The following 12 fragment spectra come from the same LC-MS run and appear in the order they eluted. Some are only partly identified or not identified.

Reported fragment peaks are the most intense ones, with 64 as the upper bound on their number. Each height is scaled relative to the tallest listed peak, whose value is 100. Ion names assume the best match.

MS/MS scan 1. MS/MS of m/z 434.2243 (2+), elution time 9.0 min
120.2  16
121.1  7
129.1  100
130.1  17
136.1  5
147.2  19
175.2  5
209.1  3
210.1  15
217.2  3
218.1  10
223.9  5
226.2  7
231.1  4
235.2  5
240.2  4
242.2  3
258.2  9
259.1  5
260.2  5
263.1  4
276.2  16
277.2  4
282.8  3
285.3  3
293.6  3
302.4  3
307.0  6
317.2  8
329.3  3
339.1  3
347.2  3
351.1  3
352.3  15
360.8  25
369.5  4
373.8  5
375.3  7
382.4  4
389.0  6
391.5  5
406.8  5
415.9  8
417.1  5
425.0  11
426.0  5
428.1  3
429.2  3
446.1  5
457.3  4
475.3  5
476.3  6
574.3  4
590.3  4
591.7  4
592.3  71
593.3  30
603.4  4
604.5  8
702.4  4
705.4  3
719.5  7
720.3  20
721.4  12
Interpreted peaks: y1 (147.2), y3 (375.3), y5 (592.3), y6 (720.3), y6++ (360.8), y1-H2O (129.1), y6-H2O (702.4), b4-H2O (475.3), b2-H2O or y2-H2O (258.2), y2 or b2 (276.2), y5 isotope (593.3)
Putative IDs:
1. FKGC(+57.02)VEK 0.80
2. something else 0.20

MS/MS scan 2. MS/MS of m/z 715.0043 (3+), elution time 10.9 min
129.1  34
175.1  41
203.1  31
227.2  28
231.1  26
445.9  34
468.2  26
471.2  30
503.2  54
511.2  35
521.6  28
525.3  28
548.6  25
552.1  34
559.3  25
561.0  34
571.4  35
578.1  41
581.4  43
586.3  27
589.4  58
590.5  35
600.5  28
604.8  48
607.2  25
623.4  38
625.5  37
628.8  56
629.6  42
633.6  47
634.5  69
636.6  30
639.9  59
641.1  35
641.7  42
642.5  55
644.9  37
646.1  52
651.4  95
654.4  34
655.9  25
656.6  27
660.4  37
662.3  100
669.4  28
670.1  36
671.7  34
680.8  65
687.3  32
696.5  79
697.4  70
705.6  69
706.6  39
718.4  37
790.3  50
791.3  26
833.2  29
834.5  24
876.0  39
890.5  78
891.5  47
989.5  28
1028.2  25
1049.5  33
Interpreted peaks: nothing assigned
Putative IDs: no peptide assigned

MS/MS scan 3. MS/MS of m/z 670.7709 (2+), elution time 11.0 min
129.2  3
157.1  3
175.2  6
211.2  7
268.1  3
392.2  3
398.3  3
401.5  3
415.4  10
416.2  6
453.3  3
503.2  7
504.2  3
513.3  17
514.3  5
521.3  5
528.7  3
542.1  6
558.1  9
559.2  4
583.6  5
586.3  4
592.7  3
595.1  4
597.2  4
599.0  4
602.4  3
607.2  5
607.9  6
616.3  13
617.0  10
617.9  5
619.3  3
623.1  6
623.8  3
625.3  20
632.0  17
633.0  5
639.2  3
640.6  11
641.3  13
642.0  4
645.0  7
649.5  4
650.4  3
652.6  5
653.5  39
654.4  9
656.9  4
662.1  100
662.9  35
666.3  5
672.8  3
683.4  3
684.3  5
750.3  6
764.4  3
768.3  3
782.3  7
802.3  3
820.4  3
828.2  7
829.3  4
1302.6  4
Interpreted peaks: nothing assigned
Putative IDs: not identified

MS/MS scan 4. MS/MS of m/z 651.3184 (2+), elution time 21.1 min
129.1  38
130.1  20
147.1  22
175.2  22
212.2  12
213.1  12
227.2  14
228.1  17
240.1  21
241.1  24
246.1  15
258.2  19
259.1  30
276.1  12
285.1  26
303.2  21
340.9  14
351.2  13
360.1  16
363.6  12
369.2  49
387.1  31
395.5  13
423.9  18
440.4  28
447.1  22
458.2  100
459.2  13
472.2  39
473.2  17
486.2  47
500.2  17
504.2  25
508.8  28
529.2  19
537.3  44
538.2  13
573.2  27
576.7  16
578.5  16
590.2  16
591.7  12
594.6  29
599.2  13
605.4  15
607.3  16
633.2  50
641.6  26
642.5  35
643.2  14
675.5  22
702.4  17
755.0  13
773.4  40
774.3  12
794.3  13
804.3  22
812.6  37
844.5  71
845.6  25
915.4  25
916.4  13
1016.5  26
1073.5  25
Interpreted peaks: y1 (175.2), y2 (246.1), y3 (303.2), y6 (573.2), y7 (702.4), y8 (773.4), y9 (844.5), y10 (915.4), b2 (129.1), b3 (258.2), b4 (387.1), b5 (458.2), b6 (529.2), y2-H2O (228.1), y3-H2O (285.1), b3-H2O (240.1), b4-H2O (369.2), precursor-H2O++ (642.5), y8 isotope (774.3), y9 isotope (845.6), y10 isotope (916.4)
Putative IDs:
1. AGEEAAAEGGRGAR 0.98
Precursor error: +7.9 ppm

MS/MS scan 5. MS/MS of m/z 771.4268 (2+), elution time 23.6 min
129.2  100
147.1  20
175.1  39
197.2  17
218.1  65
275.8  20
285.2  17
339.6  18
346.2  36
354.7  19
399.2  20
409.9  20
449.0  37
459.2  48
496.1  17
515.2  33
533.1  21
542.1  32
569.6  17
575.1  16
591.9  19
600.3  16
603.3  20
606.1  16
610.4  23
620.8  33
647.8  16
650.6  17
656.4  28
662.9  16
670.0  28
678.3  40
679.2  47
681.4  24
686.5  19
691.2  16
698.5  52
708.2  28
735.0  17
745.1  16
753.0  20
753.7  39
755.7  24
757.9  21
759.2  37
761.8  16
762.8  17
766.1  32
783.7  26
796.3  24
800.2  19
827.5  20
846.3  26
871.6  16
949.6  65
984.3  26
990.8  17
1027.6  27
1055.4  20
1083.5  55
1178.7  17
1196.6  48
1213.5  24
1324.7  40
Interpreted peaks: y1 (147.1), y2 (218.1), y3 (346.2), y4 (459.2), y6 (686.5), y9 (1027.6), y11++ (620.8), y12++ (678.3), b5 (515.2), b9 (984.3), b10 (1083.5), b11 (1196.6), b12 (1324.7), b12++ (662.9), b13++ (698.5), y1-H2O (129.2), b11-H2O (1178.7)
Putative IDs:
1. ADDGRPFPQVIKAK 0.99
Precursor error: +1.9 ppm

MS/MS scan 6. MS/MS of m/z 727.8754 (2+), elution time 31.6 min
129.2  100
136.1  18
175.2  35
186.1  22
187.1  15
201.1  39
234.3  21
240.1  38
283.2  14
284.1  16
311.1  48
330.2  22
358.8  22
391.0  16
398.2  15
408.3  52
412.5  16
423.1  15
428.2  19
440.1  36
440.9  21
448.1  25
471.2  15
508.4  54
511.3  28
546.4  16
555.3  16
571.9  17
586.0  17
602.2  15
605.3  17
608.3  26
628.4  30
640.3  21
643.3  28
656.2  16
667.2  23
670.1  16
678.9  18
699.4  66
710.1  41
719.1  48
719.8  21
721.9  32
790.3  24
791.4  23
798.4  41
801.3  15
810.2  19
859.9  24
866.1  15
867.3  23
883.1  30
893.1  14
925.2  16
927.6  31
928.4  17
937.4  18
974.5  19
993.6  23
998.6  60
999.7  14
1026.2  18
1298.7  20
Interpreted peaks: nothing assigned
Putative IDs: unknown

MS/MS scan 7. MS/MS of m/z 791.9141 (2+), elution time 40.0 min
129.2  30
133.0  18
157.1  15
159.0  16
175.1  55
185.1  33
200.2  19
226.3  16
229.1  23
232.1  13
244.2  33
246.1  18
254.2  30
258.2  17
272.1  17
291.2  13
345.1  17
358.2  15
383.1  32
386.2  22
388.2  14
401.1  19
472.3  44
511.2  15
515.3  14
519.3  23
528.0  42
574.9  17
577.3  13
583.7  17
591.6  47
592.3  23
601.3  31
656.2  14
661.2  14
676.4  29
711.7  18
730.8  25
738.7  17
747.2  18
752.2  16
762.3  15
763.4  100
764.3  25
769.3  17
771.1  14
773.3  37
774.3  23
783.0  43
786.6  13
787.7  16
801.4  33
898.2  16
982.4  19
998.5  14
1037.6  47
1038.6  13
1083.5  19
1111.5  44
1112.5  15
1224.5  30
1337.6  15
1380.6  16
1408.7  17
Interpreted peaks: y1 (175.1), y2 (246.1), y4 (472.3), y5 (601.3), y7 (801.4), y9++ (528.0), y10++ (591.6), b2 (185.1), b3 (272.1), b4 (401.1), b9 (982.4), b10 (1111.5), b11 (1224.5), b12 (1337.6), b13 (1408.7), y2-NH3 (229.1), y9-NH3 (1037.6), b3-H2O (254.2), b4-H2O (383.1), b5-H2O (511.2), a3 (244.2), a10 (1083.5), a2 or y1-H2O (157.1), precursor-H2O++ (783.0), y9-NH3 isotope (1038.6), b10 isotope (1112.5)
Putative IDs:
1. (+42.01)-AASEQPRAEELLAR 0.99
Precursor error: +1.6 ppm

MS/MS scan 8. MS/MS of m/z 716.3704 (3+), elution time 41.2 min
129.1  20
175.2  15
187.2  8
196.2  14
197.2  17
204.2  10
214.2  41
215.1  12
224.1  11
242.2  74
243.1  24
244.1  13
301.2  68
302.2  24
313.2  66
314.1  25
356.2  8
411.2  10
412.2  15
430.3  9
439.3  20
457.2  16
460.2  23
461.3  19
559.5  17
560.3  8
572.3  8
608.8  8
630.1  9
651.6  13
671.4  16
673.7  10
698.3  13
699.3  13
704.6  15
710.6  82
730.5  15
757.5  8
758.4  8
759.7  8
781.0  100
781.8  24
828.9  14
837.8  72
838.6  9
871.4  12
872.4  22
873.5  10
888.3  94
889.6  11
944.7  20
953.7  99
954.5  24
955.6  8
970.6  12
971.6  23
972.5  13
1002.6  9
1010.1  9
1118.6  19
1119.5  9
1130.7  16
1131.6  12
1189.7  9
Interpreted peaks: y1 (175.2), y10++ (608.8), y12++ (730.5), y13++ (781.0), y14++ (837.8), y16++ (953.7), y17++ (1010.1), b2 (242.2), y7-NH3 (871.4), b2-H2O (224.1), b3-NH3 (356.2), b4-NH3 (457.2), b6-NH3 (671.4), a2 (214.2), y11++ or y17+++ (673.7), y7 or y15++ (888.3), precursor-H2O+++ (710.6)
Putative IDs:
1. QLMTLTNELSQARDENKR 0.99
Precursor error: +4.3 ppm

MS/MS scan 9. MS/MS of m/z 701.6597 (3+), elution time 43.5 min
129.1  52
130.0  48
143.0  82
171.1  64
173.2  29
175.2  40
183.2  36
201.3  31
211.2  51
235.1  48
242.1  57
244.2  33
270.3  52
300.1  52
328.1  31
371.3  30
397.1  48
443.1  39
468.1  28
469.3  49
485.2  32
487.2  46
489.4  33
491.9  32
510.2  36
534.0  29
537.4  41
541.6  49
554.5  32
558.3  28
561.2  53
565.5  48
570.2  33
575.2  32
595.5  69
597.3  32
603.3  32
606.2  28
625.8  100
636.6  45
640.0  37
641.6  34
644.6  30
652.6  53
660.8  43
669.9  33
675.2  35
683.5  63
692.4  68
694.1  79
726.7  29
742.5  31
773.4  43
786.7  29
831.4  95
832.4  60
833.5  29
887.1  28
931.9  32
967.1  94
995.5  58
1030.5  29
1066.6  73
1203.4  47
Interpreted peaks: y3 (443.1), y9 (1203.4), y11++ (726.7), y15++ (931.9), y16++ (967.1), b2 (171.1), b3 (242.1), b11++ (561.2), y14-H2O++ (887.1), a2 (143.0)
Putative IDs:
1. GIAAEPLFTGYC(+57.02)NHEHRM 0.90
Precursor error: +5.3 ppm
Protein: Beta-hexosaminidase subunit beta (HEXB, Q29548)

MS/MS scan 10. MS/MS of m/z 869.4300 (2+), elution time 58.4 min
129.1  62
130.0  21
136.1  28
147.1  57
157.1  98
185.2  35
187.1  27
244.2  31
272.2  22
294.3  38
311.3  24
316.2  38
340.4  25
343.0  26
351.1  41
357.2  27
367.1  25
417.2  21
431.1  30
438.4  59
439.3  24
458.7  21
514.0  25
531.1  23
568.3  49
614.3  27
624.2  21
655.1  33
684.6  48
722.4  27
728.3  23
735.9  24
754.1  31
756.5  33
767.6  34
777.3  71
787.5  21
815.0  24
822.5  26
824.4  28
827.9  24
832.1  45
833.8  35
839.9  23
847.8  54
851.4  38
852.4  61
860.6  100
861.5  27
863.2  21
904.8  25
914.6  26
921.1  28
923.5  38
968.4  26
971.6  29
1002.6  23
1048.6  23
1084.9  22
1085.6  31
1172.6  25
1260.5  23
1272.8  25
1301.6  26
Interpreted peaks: nothing assigned
Putative IDs: none found

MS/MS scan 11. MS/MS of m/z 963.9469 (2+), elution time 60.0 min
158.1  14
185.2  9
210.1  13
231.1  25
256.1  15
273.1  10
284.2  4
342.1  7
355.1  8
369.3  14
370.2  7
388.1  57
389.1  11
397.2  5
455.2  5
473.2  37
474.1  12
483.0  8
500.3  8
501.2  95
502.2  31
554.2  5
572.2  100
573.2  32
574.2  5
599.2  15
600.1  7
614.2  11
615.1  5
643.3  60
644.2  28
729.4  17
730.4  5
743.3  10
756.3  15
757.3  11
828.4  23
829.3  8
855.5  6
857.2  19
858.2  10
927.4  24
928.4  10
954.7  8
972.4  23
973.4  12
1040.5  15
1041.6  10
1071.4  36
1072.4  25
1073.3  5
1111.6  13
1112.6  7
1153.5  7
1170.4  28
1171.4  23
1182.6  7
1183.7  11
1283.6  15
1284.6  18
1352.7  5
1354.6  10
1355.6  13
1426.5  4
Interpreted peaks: nothing assigned
Putative IDs: unidentified

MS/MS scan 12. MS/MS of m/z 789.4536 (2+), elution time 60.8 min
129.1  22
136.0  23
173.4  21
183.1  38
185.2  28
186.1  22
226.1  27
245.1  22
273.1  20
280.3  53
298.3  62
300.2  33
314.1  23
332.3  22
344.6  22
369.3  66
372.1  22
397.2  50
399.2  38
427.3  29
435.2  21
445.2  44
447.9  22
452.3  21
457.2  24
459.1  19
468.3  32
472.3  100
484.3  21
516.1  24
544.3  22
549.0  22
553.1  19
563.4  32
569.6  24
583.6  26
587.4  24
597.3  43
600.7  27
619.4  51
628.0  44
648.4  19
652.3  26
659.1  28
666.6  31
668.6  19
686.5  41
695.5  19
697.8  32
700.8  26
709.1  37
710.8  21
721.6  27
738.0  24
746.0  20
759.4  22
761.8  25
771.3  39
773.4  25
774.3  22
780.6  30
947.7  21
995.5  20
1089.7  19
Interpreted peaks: nothing assigned
Putative IDs: no confident match

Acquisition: Sampled organism(s): Sus scrofa domesticus. The study asks which proteins in seminal plasma extracellular vesicles relate to sperm motility in boars. Eight Duroc boars were split into high and low sperm motility groups (four each), and vesicle proteomes were compared by label-free LC-MS/MS alongside whole-transcriptome sequencing. Extracellular vesicles isolated by differential ultracentrifugation and 0.22 µm filtration; lysed in 8 M urea, trypsin digested; nano-LC C18 75 min gradient on UltiMate 3000 coupled to Orbitrap Fusion Lumos, positive mode, data-dependent acquisition. Conditions of this sample: strain: Duroc; material: seminal plasma extracellular vesicles; method: nano-LC C18, Orbitrap Fusion Lumos, positive mode, data-dependent acquisition. Proteins were subjected to digestion with trypsin. The peptide ions were fragmented by HCD. The fragment scans are low resolution (about ±0.5 m/z).